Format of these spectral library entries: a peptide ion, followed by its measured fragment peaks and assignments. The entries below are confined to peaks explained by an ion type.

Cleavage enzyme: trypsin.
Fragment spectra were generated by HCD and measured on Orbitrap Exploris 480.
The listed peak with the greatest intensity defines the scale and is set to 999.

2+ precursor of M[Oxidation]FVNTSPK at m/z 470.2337
120.081 [207] [F immonium]
129.102 [790] [y1-H2O]
130.086 [183] [y1-NH3]
147.113 [459] [y1]
226.155 [182] [y2-H2O]
244.165 [999] [y2]
267.115 [538] [a2]
295.110 [143] [b2]
330.181 [93] [b3-CH4SO]
331.196 [200] [y3]
394.177 [127] [b3]
432.246 [114] [y4]
438.235 [506] [precursor-CH4SO(2+)]
529.265 [116] [y5-NH3]
546.289 [437] [y5]
645.354 [469] [y6]
792.422 [169] [y7]
Estimated probability: 99%

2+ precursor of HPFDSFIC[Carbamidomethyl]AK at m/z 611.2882
110.070 [999] [H immonium]
120.080 [804] [F immonium]
129.101 [782] [y1-H2O]
130.085 [293] [y1-NH3]
133.042 [210] [C(cam) immonium]
147.111 [600] [y1]
200.137 [155] [y2-H2O]
201.122 [191] [y2-NH3]
218.149 [130] [y2]
235.118 [367] [b2]
378.177 [227] [y3]
602.275 [293] [precursor-H2O(2+)]
840.392 [189] [y7]
987.449 [206] [y8]
1084.506 [224] [y9]
Estimated probability: 99%

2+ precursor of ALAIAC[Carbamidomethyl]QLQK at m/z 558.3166
129.102 [999] [y1-H2O]
130.086 [215] [y1-NH3]
147.112 [380] [y1]
157.133 [889] [a2]
185.128 [648] [b2]
256.165 [337] [b3]
257.162 [104] [y2-H2O]
258.144 [156] [y2-NH3]
275.172 [108] [y2]
360.132 [81] [internal AC[Carbamidomethyl]Q]
676.342 [122] [y5]
747.378 [402] [y6]
860.462 [154] [y7]
931.499 [230] [y8]
Estimated probability: 99%

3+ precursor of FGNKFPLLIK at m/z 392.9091
120.080 [999] [F immonium]
129.101 [262] [y1-H2O]
130.085 [86] [y1-NH3]
147.111 [144] [y1]
177.101 [21] [a2]
183.148 [48] [internal PL-CO]
199.179 [86] [internal LL-CO]
205.095 [29] [b2]
211.142 [91] [internal PL]
227.174 [48] [internal LL]
260.196 [67] [y2]
292.210 [30] [y5(2+)]
319.138 [20] [b3]
324.226 [86] [internal PLL]
373.279 [59] [y3]
419.238 [44] [a4]
430.202 [21] [b4-NH3]
437.313 [17] [internal PLLI]
447.233 [40] [b4]
486.361 [24] [y4]
576.293 [16] [b5-H2O]
583.414 [83] [y5]
594.296 [37] [b5]
730.481 [25] [y6]
Estimated probability: 99%